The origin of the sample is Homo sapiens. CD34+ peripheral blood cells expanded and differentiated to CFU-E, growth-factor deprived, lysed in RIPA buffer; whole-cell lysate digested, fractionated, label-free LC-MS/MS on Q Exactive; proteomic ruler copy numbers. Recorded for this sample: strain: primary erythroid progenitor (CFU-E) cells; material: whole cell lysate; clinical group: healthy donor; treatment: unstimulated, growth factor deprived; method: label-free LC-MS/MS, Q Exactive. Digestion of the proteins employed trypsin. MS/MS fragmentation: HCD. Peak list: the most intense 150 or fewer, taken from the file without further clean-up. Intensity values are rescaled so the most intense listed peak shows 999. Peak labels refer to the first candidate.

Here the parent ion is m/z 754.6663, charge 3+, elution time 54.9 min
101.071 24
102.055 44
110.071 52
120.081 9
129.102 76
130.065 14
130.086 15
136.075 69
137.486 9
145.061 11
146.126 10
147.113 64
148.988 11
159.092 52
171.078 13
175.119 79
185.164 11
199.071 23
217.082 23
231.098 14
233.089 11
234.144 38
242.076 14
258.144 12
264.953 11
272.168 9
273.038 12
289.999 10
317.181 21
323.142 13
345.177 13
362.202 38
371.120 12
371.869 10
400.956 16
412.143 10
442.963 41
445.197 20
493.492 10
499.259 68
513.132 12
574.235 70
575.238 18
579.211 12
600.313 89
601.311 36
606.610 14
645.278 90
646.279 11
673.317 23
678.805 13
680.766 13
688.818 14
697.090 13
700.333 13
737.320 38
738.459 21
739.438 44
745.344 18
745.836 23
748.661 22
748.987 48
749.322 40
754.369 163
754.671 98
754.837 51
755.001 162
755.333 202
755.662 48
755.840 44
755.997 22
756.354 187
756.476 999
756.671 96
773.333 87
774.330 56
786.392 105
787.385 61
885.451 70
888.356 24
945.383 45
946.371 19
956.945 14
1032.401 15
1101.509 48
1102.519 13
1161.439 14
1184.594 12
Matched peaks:
- Q immonium, 101.071
- E immonium, 102.055
- H immonium, 110.071
- y1-H2O, 129.102
- y1-NH3, 130.086
- y1, 147.113
- W immonium, 159.092
- y2, 234.144
- b5++, 323.142
- y3-NH3, 345.177
- y3, 362.202
- b3, 445.197
- y4, 499.259
- b4, 574.235
- b4 isotope, 575.238
- y5, 600.313
- y5 isotope, 601.311
- b5, 645.278
- b5 isotope, 646.279
- y12-H2O++, 678.805
- b12-NH3++, 680.766
- y13++, 745.344
- prec-H2O+++, 748.661
- prec-NH3+++, 748.987
- prec-NH3+++ isotope, 749.322
- b6, 773.333
- b6 isotope, 774.330
- y6, 786.392
- y7, 885.451
- b7, 888.356
- b8, 945.383
- b9, 1032.401
- y9, 1101.509
- y9 isotope, 1102.519
- b10, 1161.439
Leading candidate: RC[Carbamidomethyl]QEAQN[Deamidated]GSESEVWTHQSK (prob. 99%)
PTMs: carbamidomethylation on C2 and deamidation on N7 | Precursor mass error: +0.2 ppm | Share of listed intensity explained: 34% | Bond coverage: 15 of 18 | From protein: Protein SGT1 homolog (SUGT1, Q9Y2Z0) | Residues: 153-171 | Order taken from the database: R1-Q3, S11-E12